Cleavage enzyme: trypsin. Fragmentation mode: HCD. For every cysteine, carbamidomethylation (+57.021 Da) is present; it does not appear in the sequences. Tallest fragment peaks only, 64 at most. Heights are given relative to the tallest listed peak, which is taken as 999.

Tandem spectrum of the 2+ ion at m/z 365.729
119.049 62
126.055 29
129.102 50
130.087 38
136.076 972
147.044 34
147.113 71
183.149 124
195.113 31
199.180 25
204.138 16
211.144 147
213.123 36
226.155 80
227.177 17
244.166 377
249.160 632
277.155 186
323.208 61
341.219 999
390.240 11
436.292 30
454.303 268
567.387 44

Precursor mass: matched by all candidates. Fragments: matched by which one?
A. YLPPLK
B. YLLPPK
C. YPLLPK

The peptide is YLLPPK (B).

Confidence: 98%
Peak annotations: 129.10 (y1-H2O); 130.09 (y1-NH3); 136.08 (imm. Y); 147.11 (y1); 183.15 (int LP-CO); 195.11 (int PP); 199.18 (int LL-CO); 211.14 (int LP); 226.16 (y2-H2O); 227.18 (int LL); 244.17 (y2); 249.16 (a2); 277.16 (b2); 323.21 (y3-H2O); 341.22 (y3); 390.24 (b3); 436.29 (y4-H2O); 454.30 (y4); 567.39 (y5)